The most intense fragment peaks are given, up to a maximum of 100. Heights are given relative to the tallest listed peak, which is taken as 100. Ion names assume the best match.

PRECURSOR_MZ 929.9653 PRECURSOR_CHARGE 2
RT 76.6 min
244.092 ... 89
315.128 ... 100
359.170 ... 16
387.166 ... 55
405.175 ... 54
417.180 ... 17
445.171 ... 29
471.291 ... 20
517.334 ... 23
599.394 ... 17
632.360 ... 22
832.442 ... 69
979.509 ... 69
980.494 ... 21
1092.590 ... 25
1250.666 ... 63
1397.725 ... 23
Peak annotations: 244.092: b2 | 315.128: b3 | 445.171: b4-NH3 | 517.334: y5 | 632.360: y6 | 832.442: y8 | 979.509: y9 | 1092.590: y10 | 1250.666: y12 | 1397.725: y13
Peptide: QDAFFSALFAEDSLVAK (very high)
Modified residues: none
Molecular formula: C86H127N19O27
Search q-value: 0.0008
Protein match: N-alpha-acetyltransferase NAT5 (NAT5, Q08689)
Observed mass: 1857.916 Da
Cleavage: one end was not made by the enzyme
Order not fixed by the main ion series: Q1-D2, S6-A7, A10-E11, S13-K17

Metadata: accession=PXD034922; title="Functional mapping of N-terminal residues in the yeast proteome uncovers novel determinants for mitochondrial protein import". Species: Saccharomyces cerevisiae. Sample details: strain: BY4741; material: cells; genotype: ARD1-protein A tagged; treatment: bait Ard1p (NatA); extract: IgG affinity purification of translating ribosomes (sel-TRAP). Protease: trypsin. Instrument = Q Exactive; fragmentation = HCD.